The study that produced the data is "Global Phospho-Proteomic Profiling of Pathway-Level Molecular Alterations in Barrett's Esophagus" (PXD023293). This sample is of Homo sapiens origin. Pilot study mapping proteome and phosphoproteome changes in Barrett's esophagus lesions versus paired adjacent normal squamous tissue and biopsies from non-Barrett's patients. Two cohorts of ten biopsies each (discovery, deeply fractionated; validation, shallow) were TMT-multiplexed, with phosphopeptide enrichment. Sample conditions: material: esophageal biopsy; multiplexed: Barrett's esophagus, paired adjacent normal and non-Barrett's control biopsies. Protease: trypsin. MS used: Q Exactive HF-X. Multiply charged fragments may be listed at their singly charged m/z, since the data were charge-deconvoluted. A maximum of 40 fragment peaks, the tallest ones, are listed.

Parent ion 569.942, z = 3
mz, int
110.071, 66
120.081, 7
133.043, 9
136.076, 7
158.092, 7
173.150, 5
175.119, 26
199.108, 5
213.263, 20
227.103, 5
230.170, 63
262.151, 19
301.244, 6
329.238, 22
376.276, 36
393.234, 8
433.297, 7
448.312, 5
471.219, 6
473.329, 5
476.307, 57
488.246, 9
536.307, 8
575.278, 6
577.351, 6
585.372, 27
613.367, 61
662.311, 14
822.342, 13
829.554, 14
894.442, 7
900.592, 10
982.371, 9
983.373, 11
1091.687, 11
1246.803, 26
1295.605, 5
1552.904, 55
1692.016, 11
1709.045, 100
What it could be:
- [TMT6plex]-VFHLC[Carbamidomethyl]C[Carbamidomethyl]SSPESR (very strong)
Modified residues: a TMT 6/10/11-plex tag on the N-terminus, carbamidomethylation on C5 and carbamidomethylation on C6
Matched intensity: 57%
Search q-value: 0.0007
Source protein: Rho guanine nucleotide exchange factor TIAM1 (TIAM1, Q13009)
Position in protein: 1372-1383
Species: Homo sapiens
Precursor neutral mass: 1706.804 Da
Marked peaks: 110.071 = Imm-H; 120.081 = Imm-F; 133.043 = Imm-C(cam); 158.092 = y1-17; 175.119 = y1; 199.108 = internal-PE-28; 227.103 = internal-PE; 230.170 = tag ion; 262.151 = y2; 301.244 = a1; 329.238 = b1; 448.312 = a2; 471.219 = y4-17; 476.307 = b2; 488.246 = y4; 575.278 = y5; 585.372 = a3; 613.367 = b3; 662.311 = y6; 822.342 = y7; 982.371 = y8; 983.373 = y8 iso1